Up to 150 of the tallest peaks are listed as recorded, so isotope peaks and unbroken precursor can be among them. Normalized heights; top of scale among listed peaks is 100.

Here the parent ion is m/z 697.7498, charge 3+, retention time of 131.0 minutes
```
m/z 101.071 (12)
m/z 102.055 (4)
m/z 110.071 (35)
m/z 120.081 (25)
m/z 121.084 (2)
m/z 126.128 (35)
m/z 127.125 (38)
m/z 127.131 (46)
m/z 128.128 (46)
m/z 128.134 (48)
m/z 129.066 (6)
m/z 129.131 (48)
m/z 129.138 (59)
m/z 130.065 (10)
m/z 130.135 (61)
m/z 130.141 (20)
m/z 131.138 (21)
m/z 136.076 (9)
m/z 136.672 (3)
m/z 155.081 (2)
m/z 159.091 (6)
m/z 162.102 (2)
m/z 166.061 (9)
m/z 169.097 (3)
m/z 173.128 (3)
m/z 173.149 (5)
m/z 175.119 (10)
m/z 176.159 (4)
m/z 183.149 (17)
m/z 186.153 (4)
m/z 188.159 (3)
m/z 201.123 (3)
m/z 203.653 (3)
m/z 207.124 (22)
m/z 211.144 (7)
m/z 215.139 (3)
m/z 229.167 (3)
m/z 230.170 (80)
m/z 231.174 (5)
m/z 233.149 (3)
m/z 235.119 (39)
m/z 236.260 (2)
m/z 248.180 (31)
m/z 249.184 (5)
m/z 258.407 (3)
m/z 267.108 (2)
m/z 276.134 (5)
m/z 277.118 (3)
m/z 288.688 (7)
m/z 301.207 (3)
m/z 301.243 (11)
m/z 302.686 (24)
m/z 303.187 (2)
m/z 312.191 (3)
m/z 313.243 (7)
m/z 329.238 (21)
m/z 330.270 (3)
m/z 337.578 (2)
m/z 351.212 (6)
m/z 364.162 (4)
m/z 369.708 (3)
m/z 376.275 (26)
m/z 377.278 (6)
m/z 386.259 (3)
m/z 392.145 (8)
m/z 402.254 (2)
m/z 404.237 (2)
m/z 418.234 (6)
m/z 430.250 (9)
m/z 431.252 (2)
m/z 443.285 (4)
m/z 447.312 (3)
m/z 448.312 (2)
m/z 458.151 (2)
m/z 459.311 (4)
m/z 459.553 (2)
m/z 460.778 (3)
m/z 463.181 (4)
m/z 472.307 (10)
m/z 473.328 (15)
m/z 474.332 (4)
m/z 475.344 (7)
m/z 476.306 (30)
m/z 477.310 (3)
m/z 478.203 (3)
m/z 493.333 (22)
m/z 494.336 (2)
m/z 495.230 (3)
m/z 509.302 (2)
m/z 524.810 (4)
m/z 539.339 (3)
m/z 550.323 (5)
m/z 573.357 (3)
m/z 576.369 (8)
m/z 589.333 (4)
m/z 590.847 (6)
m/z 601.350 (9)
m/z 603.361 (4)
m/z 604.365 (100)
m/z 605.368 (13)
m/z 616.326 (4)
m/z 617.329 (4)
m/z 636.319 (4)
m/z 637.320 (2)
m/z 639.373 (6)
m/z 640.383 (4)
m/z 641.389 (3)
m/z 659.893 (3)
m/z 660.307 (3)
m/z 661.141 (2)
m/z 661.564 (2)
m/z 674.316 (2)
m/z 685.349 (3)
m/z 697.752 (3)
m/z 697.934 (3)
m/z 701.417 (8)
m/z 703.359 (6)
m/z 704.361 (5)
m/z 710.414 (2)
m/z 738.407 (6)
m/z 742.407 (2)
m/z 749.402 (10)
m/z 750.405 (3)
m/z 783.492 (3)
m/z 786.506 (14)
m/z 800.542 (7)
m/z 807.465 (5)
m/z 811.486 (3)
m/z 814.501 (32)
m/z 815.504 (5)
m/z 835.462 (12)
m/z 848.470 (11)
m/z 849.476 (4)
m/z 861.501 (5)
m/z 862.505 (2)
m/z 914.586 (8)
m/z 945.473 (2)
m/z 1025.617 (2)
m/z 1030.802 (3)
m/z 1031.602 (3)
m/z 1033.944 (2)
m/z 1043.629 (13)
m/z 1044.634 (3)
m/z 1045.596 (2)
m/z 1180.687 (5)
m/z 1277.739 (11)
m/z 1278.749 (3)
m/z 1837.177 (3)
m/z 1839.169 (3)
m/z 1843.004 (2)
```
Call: (tmt)-VFQPLPHENK(tmt)PLTL (99%)
Theoretical neutral mass: 2090.2294 Da
Precursor error: -0.9 ppm
Bond coverage: 11 of 13
Species: Mus musculus
Precursor neutral mass: 2090.228 Da
Specificity: one end was not made by the enzyme
Stretches of unproven order: P11-L12, T13-L14
Peaks accounted for: 101.071 is imm(Q); 102.055 is imm(E); 110.071 is imm(H); 120.081 is imm(F); 121.084 is imm(F) isotope; 126.128 is tag reporter; 127.125 is tag reporter; 127.131 is tag reporter; 128.128 is tag reporter; 128.134 is tag reporter; 129.131 is tag reporter; 129.138 is tag reporter; 130.135 is tag reporter; 130.141 is tag reporter; 131.138 is tag reporter; 215.139 is y2-H2O; 230.170 is tag ion; 231.174 is tag ion isotope; 233.149 is y2; 301.243 is a1; 312.191 is PLT internal; 329.238 is b1; 364.162 is PHE internal; 443.285 is y4; 476.306 is b2; 477.310 is b2 isotope; 478.203 is PHEN internal; 524.810 is b7++; 576.369 is a3; 589.333 is b8++; 590.847 is y8++; 601.350 is ENK(tmt) internal; 604.365 is b3; 605.368 is b3 isotope; 639.373 is y9++; 697.752 is precursor+++; 701.417 is b4; 738.407 is HENK(tmt) internal; 786.506 is a5; 800.542 is y5; 814.501 is b5; 815.504 is b5 isotope; 835.462 is PHENK(tmt) internal; 914.586 is y6; 1025.617 is y7-H2O; 1043.629 is y7; 1044.634 is y7 isotope; 1180.687 is y8; 1277.739 is y9; 1278.749 is y9 isotope

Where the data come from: Organism: Mus musculus. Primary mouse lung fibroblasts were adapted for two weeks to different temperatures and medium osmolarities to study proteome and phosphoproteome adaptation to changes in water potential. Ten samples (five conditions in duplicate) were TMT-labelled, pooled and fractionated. Experimental condition: material: primary lung fibroblasts; tmt channels: control, hypoosmotic, hyperosmotic, low temperature, high temperature (duplicates) mixed in one run. The digest was prepared with trypsin. Recorded with HCD fragmentation (instrument: Q Exactive).